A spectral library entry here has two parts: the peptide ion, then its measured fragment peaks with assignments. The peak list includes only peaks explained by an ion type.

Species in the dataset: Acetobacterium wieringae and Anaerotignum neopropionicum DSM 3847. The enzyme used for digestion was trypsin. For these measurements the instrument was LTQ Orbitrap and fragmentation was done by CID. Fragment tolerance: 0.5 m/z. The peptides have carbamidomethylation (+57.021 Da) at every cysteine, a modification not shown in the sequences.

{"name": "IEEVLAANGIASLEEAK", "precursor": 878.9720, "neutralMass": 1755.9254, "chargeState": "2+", "mz": [347.2, 476.2, 584.1, 589.4, 655.3, 676.4, 726.3, 747.4, 823.3, 840.3, 860.4, 861.5, 870.2, 897.4, 917.3, 992.3, 993.5, 1010.4, 1014.6, 1031.5, 1081.4, 1085.4, 1102.5, 1168.4, 1173.7, 1263.5, 1281.4, 1286.5, 1410.7], "RelativeIntensity": [0.14, 0.28, 0.15, 0.20, 0.20, 0.75, 0.47, 0.83, 0.13, 0.30, 0.27, 0.16, 0.20, 0.12, 0.53, 0.12, 0.24, 0.49, 0.12, 1.00, 0.54, 0.16, 0.71, 0.20, 0.64, 0.22, 0.21, 0.31, 0.21], "assignment": ["y3", "y4", "b5", "y5", "b6", "y6", "b7", "y7", "b8-NH3", "b8", "y8", "y8 iso1", "precursor-H2O^2", "b9", "y9", "b10-H2O", "b10-NH3", "b10", "y10-NH3", "y10", "b11", "y11-NH3", "y11", "b12", "y12", "b13-H2O", "b13", "y13", "b14"]}
Posterior probability: 0.99

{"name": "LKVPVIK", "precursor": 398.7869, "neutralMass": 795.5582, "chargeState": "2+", "mz": [129.0, 147.1, 225.2, 242.1, 323.4, 341.2, 342.4, 456.4, 457.5, 537.4, 538.5, 555.4, 556.4, 650.4, 651.5, 683.6], "RelativeIntensity": [0.27, 0.03, 0.02, 0.15, 0.04, 0.10, 0.20, 0.27, 0.03, 0.08, 0.02, 1.00, 0.15, 0.06, 0.01, 0.06], "assignment": ["y1-H2O", "y1", "b2-NH3", "b2", "b3-H2O", "b3", "y6^2", "y4", "y4 iso1", "b5", "b5 iso1", "y5", "y5 iso1", "b6", "b6 iso1", "y6"]}
Posterior probability: 0.99